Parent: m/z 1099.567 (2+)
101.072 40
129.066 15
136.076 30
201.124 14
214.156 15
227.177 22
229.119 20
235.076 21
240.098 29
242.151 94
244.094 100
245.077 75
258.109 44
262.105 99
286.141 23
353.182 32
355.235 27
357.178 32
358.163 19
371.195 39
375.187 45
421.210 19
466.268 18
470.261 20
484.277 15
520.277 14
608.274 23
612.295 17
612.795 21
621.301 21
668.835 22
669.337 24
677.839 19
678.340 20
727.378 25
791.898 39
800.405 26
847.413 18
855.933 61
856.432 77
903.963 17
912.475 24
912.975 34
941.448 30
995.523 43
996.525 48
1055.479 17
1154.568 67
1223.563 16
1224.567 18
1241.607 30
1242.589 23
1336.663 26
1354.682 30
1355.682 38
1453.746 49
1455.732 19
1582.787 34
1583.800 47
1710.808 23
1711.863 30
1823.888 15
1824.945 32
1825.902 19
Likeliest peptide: IGDYVQQHGGVSLVEQLLQD
Estimated confidence: 0.99
Modifications: none; Molecular formula: C96H152N26O33; Calculated monoisotopic mass: 2197.1015 Da; Backbone bonds with an ion: 11 of 19; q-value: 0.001; Order not fixed by the main ion series: I1-D3, Y4-H8, Q19-D20
Matched peaks: 101.072: Imm-Q, 136.076: Imm-Y, 201.124: int SL, 214.156: int QL-28, 227.177: int LL, 229.119: int VE, 240.098: int EQ-18, 242.151: int QL, 244.094: y2-18, 245.077: y2-17, 258.109: int EQ, 262.105: y2, 286.141: b3, 353.182: int EQL-18, 355.235: int QLL, 357.178: y3-18, 358.163: y3-17, 371.195: int EQL, 375.187: y3, 470.261: y4-18, 484.277: int EQLL, 612.295: b12-18(2+), 612.795: b12-17(2+), 621.301: b12(2+), 668.835: b13-18(2+), 669.337: b13-17(2+), 677.839: b13(2+), 678.340: b13(2+) 13C, 727.378: b14(2+), 791.898: b15(2+), 847.413: b16-17(2+), 855.933: b16(2+), 856.432: b16(2+) 13C, 903.963: b17-17(2+), 912.475: b17(2+), 912.975: b17(2+) 13C, 941.448: b8, 1055.479: b10, 1154.568: b11, 1224.567: b12-17, 1241.607: b12, 1336.663: b13-18, 1354.682: b13, 1355.682: b13 13C, 1453.746: b14, 1582.787: b15, 1583.800: b15 13C

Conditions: The sample was sourced from Homo sapiens. Experimental condition: strain: SNU-16; material: cells; health: stomach cancer; fraction: fraction 6. The protease here was trypsin. Mass spectrometer Q Exactive, fragmentation HCD.